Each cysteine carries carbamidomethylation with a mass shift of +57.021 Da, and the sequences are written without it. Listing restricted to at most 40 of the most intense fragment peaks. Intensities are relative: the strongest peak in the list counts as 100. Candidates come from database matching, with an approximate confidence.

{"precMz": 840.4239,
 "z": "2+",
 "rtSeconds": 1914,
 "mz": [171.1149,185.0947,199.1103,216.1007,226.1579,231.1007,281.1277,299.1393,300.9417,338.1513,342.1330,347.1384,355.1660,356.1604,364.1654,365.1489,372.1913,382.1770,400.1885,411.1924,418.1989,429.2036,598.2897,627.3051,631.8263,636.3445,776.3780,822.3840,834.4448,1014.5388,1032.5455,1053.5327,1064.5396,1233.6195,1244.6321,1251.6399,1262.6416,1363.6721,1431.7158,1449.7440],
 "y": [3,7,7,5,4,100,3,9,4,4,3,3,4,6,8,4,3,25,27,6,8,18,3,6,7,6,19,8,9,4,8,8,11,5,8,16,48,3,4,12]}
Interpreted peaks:
y2 +PD	231.10
y4 +PT	429.20
y6 +PT	627.31
y10	1064.54
y12 +PT	1262.64
y12 2+	631.83
b3 +GGT	216.10
b5 +TT	418.20
b11	1053.53
b13 +PT	1251.64
b15 +PT	1449.74
y4-H2O	411.19
y12-H2O	1244.63
b4-H2O	299.14
b5-H2O	400.19
b7-H2O	598.29
b13-H2O	1233.62
int. TP-CO	171.11
int. TP	199.11
int. PK	226.16
int. PTPKPD	636.34
Top hit: GGTTTPTPKPDPTPTPD
Certainty: 0.90
Modifications: none; Molecular formula: C72H114N18O28; Precursor mass error: +16.8 ppm; Share of listed intensity explained: 71%; Backbone bonds with an ion: 6 of 16; Protein: Peptidoglycan hydrolase (RAK27_15350, A0AAW9KA68); Protein's organism: Carnobacterium maltaromaticum

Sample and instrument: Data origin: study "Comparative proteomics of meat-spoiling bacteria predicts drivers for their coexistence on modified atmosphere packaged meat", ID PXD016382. The sample: material: bacterial cells; medium: meat simulation medium; time: exponential growth phase. Digestion was done with trypsin. Instrument used: Q Exactive HF-X. Fragmentation used: HCD.